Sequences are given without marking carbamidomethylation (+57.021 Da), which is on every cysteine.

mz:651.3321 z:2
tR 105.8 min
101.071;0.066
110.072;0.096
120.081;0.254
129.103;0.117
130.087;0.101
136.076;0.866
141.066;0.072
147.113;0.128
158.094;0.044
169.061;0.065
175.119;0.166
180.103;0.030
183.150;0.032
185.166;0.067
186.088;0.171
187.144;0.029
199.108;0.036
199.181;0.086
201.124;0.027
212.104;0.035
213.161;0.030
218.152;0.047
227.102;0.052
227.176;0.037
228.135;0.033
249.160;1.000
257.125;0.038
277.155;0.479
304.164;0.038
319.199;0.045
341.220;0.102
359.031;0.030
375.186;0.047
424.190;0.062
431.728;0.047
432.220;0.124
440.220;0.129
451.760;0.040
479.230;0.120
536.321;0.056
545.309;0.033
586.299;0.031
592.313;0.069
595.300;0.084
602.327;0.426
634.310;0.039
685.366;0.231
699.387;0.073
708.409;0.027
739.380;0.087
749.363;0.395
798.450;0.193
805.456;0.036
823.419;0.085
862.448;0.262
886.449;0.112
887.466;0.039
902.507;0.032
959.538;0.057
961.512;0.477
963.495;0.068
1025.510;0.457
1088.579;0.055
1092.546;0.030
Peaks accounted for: y1+ = 175.119; y2+ = 304.164; y3+ = 432.220; y4+ = 545.309; y5+ = 602.327; y6+ = 749.363; y6++ = 375.186; y7+ = 862.448; y7++ = 431.728; y8+ = 1025.510; b2+ = 277.155; b3+ = 440.220; y1-NH3+ = 158.094; y6-CH4SO+ = 685.366; y7-CH4SO+ = 798.450; y8-CH4SO+ = 961.512; a2+ = 249.160; int(YLM(+15.99)) = 424.190; imm Q = 101.071; imm Y = 136.076
Assignment: YIYLM(+15.99)GIQER
Certainty: 65%
Next best: YIYIM(+15.99)GIQER (30%)
The sequence fits with Ile and with Leu.
Precursor neutral mass: 1300.650 Da

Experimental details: The sample: organism: Gallus gallus; fraction: high-pH fraction 7. Enzymatic digestion was performed using trypsin. Spectra from Q Exactive, fragmentation method HCD.